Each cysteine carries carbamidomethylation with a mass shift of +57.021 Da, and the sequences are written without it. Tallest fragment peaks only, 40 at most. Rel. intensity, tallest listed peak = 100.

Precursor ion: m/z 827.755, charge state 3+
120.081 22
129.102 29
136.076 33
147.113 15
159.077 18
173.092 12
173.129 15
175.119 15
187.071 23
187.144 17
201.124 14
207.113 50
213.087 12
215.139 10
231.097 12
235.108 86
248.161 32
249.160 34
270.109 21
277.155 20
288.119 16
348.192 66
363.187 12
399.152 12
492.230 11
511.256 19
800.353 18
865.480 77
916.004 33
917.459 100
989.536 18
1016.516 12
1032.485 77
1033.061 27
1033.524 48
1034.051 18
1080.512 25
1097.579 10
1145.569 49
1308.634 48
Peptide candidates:
1) DATESFTPGTVEYRPVAIALDTK, probability 90%
PTMs: none
Chemical formula: C110H173N27O38
Cleavages seen: 9 of 22
Precursor neutral mass: 2480.243 Da
Stretches of unproven order: D1-A2, P8-L20
Labelled peaks: 865.480 = y16++, 136.076 = immonium Y, 916.004 = y17++, 248.161 = y2, 129.102 = y1-H2O, 1033.061 = y19++, 187.071 = b2, 120.081 = immonium F, 270.109 = b3-H2O, 159.077 = a2, 989.536 = y18++, 288.119 = b3, 147.113 = y1, 399.152 = b4-H2O, 173.092 = y3-H2O++, 363.187 = y3, 1097.579 = y20++

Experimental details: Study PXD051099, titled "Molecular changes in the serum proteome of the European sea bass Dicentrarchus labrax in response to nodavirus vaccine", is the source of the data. The biological source of the sample is Dicentrarchus labrax. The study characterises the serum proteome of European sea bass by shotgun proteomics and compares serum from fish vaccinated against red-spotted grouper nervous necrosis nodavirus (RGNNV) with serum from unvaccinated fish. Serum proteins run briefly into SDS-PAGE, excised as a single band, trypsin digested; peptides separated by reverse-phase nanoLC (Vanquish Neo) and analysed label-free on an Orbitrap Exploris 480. Conditions of this sample: material: blood serum. The protease here was trypsin. Acquisition was done on Orbitrap Exploris 480.